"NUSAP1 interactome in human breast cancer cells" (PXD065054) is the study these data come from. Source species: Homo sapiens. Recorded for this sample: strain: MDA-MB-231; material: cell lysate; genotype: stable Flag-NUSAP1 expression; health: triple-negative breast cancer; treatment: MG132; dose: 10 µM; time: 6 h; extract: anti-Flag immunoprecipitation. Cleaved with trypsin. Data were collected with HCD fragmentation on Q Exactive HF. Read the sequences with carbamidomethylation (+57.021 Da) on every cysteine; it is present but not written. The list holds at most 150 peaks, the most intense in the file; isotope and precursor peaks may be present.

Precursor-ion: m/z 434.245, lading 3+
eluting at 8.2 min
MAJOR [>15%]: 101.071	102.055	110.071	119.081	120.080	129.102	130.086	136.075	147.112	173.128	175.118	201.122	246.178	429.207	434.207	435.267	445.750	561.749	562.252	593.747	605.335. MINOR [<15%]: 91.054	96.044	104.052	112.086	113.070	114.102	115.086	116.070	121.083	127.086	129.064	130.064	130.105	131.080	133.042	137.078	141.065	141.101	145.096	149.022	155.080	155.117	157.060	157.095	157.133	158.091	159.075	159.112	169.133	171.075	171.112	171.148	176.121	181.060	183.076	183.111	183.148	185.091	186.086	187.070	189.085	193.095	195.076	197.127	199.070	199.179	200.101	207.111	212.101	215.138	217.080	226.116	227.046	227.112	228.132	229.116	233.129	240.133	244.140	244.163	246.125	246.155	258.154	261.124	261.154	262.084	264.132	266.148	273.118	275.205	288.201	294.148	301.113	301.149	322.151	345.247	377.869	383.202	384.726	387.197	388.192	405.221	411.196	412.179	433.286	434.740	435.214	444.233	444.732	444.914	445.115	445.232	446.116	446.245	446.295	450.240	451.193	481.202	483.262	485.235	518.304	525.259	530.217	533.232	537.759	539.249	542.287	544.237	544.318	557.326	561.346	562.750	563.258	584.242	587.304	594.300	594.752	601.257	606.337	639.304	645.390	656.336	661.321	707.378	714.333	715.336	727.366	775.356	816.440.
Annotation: 129.102 -> y1-H2O, 147.112 -> y1, 130.086 -> y1-NH3, 429.207 -> b4, 173.128 -> y3(2+), 101.071 -> Q immonium, 246.178 -> y2, 542.287 -> b5, 727.366 -> b7, 446.295 -> y4, 113.070 -> b2-H2O(2+), 226.116 -> b2-NH3, 130.105 -> y1-H2O M+1, 557.326 -> y5-NH3, 345.247 -> y3, 656.336 -> b6, 639.304 -> b6-NH3, 645.390 -> y6, 412.179 -> b4-NH3, 215.138 -> y4-NH3(2+), 411.196 -> b4-H2O, 525.259 -> b5-NH3
Peptide candidates:
* KNADLNAQTVVK | confident, 99%
Elemental formula: C55H97N17O19 | Intensity explained: 23% | Cleavages seen: 8 of 11 | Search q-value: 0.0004 | Observed mass: 1299.713 Da | Order not fixed by the main ion series: K1-D4